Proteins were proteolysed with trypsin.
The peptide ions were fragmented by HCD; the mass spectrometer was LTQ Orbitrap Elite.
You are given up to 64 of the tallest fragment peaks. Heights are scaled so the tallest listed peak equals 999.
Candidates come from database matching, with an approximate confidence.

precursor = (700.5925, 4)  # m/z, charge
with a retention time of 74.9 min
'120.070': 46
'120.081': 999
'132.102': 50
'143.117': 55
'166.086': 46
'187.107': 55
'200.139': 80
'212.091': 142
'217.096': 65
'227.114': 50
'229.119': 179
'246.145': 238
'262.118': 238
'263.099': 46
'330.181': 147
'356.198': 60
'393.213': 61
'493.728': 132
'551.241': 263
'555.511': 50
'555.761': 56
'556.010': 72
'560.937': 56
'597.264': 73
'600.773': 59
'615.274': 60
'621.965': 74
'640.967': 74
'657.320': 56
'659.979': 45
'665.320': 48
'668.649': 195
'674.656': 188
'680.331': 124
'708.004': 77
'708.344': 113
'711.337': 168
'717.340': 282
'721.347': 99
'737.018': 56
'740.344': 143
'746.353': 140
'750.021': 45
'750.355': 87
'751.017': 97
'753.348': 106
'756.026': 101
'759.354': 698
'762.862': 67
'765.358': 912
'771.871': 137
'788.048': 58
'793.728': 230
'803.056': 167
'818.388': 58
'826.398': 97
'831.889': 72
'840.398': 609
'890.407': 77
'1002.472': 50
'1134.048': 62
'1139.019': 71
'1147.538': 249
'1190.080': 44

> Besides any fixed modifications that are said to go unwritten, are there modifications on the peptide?
Yes, it has carbamidomethylation on C7.

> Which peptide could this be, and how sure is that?
SRPVRDC(+57.02)DDVLQTHPSGTQSGIFNI
ID confidence: 99%

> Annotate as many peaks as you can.
immonium F 120.081
y1 132.102
b2-NH3 227.114
y2-NH3 229.119
y2 246.145
FN internal 262.118
b6^2 356.198
y3 393.213
b8^2 493.728
b9^2 551.241
b10^2 600.773
b16^3 621.965
b17^3 640.967
b11^2 657.320
b18^3 674.656
b19^3 717.340
b12^2 721.347
b20^3 746.353
b13-H2O^2 762.862
b21^3 765.358
b13^2 771.871
b22^3 803.056
b14-NH3^2 831.889
b14^2 840.398
b18-H2O^2 1002.472
b21-NH3^2 1139.019
b21^2 1147.538

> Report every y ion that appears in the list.
y1, y2 and y3.

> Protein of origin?
Fibrinogen alpha chain (FGA, P02671), residues 626 to 650.